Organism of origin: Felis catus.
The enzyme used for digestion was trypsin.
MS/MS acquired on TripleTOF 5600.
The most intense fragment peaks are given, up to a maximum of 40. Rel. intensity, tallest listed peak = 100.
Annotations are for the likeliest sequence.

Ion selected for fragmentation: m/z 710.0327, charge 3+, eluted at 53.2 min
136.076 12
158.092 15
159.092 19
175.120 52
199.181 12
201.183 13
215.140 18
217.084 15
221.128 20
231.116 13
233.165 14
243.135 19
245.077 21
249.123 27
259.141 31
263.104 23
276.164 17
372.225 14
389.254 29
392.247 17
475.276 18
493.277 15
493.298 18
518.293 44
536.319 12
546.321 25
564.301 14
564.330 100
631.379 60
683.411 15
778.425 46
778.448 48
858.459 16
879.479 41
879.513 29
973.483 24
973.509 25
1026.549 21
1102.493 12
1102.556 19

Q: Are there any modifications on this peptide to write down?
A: Yes. Modification entry: an iTRAQ 8-plex tag on the N-terminus.

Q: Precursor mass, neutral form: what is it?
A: Result 2127.076 Da; calc: (m/z − 1.00728) × 3.

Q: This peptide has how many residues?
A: The peptide is 15 residues long.

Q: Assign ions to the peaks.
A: 175.12 [y1 +R]; 276.16 [y2 +T]; 389.25 [y3 +L]; 518.29 [y4 +E]; 631.38 [y5 +L]; 778.45 [y6 +F]; 879.48 [y7 +T]; 1026.55 [y8 +F]; 392.25 [b1 +(itraq8)-S]; 493.30 [b2 +T]; 564.33 [b3 +A]; 858.46 [b5 +FF]; 973.48 [b6 +D]; 1102.56 [b7 +E]; 158.09 [y1-NH3]; 259.14 [y2-NH3]; 372.23 [y3-NH3]; 475.28 [b2-H2O]; 546.32 [b3-H2O]; 215.14 [internal LT]; 217.08 [internal DE-CO]; 221.13 [internal FT-CO]; 243.14 [internal LE]; 245.08 [internal DE]; 249.12 [internal FT]; 263.10 [internal FD]

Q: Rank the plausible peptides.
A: (itraq8)-STAFFDEFTFLELTR
Estimated confidence: 0.99